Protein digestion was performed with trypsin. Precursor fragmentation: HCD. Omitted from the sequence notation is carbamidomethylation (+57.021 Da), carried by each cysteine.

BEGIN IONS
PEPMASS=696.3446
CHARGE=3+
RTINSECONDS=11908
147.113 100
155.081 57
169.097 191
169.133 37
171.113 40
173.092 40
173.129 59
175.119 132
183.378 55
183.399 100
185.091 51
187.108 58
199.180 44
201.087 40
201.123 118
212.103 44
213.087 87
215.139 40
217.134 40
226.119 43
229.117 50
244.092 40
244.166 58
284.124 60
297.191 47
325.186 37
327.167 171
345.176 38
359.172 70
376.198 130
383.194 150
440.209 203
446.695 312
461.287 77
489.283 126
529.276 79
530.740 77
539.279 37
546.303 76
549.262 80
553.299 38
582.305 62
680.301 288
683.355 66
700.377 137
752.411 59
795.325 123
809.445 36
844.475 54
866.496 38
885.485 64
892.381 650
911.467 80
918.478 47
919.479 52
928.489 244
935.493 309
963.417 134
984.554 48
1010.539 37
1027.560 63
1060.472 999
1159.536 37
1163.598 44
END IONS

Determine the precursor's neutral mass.
Using (m/z − 1.00728) × 3, the mass is 2086.012 Da.

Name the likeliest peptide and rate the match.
{"[+43.0058]-KGFIGPGIDVPAPDMSTGER": "99%"}

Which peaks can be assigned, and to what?
155.081 [internal GP], 169.097 [internal PA], 171.113 [internal IG], 175.119 [y1], 185.091 [internal PD-CO], 201.123 [internal ID-CO], 212.103 [b2-NH3], 213.087 [internal PD], 229.117 [internal ID], 284.124 [internal APD], 325.186 [internal IGPG], 359.172 [b3-NH3], 376.198 [b3], 383.194 [internal PGID], 446.695 [y8++], 461.287 [a4], 489.283 [b4], 529.276 [b5-NH3], 530.740 [y10++], 546.303 [b5], 549.262 [y5], 680.301 [y6], 683.355 [b7-NH3], 700.377 [b7], 795.325 [y7], 892.381 [y8], 911.467 [b9-NH3], 928.489 [b9], 963.417 [y9], 1010.539 [b10-NH3], 1027.560 [b10], 1060.472 [y10], 1159.536 [y11]

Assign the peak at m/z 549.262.
That's y5 at m/z 549.262, in other words the last 5 residues (STGER), charge 1+.

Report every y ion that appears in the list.
y1, y5, y6, y7, y8, y9, y10 and y11.

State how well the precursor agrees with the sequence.
Against the calculated m/z of 696.3457, the error is -1.6 ppm.

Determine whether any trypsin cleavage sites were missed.
1, namely after K1.